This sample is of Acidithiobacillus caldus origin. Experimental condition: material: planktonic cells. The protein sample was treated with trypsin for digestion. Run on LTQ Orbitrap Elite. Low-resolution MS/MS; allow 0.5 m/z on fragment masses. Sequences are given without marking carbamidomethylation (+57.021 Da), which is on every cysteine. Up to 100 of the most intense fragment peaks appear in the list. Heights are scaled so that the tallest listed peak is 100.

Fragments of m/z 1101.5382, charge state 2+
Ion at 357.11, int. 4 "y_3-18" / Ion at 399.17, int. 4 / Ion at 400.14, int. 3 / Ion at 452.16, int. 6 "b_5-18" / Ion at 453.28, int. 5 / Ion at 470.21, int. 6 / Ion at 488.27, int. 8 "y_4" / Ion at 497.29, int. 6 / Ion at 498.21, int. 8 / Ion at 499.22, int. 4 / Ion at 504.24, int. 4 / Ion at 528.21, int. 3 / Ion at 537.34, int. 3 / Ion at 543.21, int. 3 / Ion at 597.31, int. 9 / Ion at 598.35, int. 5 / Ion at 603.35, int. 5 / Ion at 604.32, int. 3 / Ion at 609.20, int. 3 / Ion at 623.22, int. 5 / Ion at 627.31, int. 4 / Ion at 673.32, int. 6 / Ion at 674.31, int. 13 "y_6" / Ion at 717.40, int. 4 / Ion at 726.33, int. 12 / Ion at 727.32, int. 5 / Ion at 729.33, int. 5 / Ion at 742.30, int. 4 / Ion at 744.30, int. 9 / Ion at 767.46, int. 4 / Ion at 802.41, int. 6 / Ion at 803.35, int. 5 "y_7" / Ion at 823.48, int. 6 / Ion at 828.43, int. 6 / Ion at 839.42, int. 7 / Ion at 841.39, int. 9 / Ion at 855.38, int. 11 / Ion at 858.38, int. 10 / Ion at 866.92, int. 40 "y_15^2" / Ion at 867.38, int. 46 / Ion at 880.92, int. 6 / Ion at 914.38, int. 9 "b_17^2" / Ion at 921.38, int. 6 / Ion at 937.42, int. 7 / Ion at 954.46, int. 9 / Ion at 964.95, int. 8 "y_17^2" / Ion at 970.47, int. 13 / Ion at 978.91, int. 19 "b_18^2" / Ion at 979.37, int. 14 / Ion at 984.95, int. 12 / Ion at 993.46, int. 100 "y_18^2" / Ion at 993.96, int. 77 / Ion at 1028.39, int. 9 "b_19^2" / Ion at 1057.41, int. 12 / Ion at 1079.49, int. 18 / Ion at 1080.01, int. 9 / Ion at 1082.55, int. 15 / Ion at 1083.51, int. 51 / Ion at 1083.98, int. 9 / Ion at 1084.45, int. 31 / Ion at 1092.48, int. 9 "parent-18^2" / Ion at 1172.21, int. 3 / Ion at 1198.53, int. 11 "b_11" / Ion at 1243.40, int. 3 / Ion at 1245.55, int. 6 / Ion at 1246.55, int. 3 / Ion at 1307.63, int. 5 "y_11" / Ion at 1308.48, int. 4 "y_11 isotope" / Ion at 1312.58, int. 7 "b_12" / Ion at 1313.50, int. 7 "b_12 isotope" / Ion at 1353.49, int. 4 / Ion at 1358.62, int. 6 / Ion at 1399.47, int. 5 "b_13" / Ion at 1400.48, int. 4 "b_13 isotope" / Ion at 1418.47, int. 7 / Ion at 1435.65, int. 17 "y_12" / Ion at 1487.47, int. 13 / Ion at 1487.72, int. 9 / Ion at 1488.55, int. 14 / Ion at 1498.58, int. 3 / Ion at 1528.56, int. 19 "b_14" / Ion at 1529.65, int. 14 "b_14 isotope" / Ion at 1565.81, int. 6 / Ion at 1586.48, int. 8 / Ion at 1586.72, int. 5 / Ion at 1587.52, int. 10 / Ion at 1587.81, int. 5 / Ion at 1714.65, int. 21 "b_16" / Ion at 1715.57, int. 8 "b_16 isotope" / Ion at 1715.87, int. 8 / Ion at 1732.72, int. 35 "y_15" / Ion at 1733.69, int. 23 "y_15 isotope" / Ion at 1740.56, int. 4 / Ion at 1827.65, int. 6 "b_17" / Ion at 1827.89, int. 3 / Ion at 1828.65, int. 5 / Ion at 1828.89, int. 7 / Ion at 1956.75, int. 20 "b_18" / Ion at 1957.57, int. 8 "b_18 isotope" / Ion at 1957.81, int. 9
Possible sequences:
#1 SEGPVPAEQFRNSEGELEVK 99%
Mods: none
Calculated mass: 2201.0600 Da
Bond coverage: 13 of 19
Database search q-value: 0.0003
From protein: 30S ribosomal protein S1 (BAE27_06585, A0A1E7YN56)
Measured neutral mass: 2201.062 Da
Order taken from the database: S1-E2, P4-V5, P6-E8, F10-R11, G15-E16